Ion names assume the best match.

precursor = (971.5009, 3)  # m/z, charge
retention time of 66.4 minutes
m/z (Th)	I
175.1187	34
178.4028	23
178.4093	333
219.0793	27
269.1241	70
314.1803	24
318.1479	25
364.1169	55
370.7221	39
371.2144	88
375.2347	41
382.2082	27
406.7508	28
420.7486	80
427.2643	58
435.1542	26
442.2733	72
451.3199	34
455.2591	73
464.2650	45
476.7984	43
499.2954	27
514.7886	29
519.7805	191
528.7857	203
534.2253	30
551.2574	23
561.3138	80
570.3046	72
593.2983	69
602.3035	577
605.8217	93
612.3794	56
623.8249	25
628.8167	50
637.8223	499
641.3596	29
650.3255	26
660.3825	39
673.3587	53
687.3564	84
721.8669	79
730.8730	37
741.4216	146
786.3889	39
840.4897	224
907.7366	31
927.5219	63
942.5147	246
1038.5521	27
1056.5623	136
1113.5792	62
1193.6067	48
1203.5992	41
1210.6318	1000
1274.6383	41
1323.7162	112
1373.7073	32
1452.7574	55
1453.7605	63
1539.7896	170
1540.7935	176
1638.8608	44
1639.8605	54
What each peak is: 175.1187 (y1 +R) | 375.2347 (y3 +TV) | 561.3138 (y4 +W) | 660.3825 (y5 +V) | 942.5147 (y8 +PNA) | 1113.5792 (y10 +GN) | 1210.6318 (y11 +P) | 605.8217 (y11^2) | 1323.7162 (y12 +L) | 1452.7574 (y13 +E) | 1539.7896 (y14 +S) | 1638.8608 (y15 +V) | 442.2733 (b1 +[+304.2071]-H) | 499.2954 (b2 +G) | 612.3794 (b3 +L) | 741.4216 (b4 +E) | 371.2144 (b4^2) | 840.4897 (b5 +V) | 420.7486 (b5^2) | 927.5219 (b6 +S) | 464.2650 (b6^2) | 1056.5623 (b7 +E) | 528.7857 (b7^2) | 1203.5992 (b8 +M[+15.9949]) | 602.3035 (b8^2) | 1274.6383 (b9 +A) | 637.8223 (b9^2) | 1373.7073 (b10 +V) | 687.3564 (b10^2) | 730.8730 (b11^2 +S) | 1193.6067 (y11-NH3) | 455.2591 (b6-H2O^2) | 1038.5521 (b7-H2O) | 519.7805 (b7-H2O^2) | 593.2983 (b8-H2O^2) | 628.8167 (b9-H2O^2) | 721.8669 (b11-H2O^2) | 786.3889 (b12-H2O^2) | 219.0793 (M[+15.9949]A internal) | 269.1241 (PGN internal) | 318.1479 (M[+15.9949]AV internal) | 364.1169 (SEM[+15.9949] internal) | 382.2082 (LPGN internal) | 435.1542 (SEM[+15.9949]A internal) | 551.2574 (PGNPNA internal) | 1453.7605 (y13 iso1) | 1540.7935 (y14 iso1) | 1639.8605 (y15 iso1)
Candidates, best first:
1) [+304.2071]-HGLEVSEM[+15.9949]AVSELPGNPNAVWTVR: 95%
2) [+304.2071]-HGLEVSEM[+15.9949]AVSELPNGPNAVWTVR: 5%
Modified residues: a TMTpro tag on the N-terminus and oxidation on M8; Precursor mass error: -0.5 ppm; Intensity explained: 86%; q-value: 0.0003; Taxon: Homo sapiens; Neutral mass: 2911.481 Da; Order not fixed by the main ion series: G15-N16, P17-A19, T22-V23

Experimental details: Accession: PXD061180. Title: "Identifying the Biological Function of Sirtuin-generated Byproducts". Species sampled: Homo sapiens. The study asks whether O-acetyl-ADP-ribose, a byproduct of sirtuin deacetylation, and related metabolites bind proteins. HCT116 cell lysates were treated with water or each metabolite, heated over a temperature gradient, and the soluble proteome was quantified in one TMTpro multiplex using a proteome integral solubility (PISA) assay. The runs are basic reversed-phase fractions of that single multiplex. The digest was prepared with trypsin. Fragmentation: HCD; instrument: Orbitrap Fusion Lumos.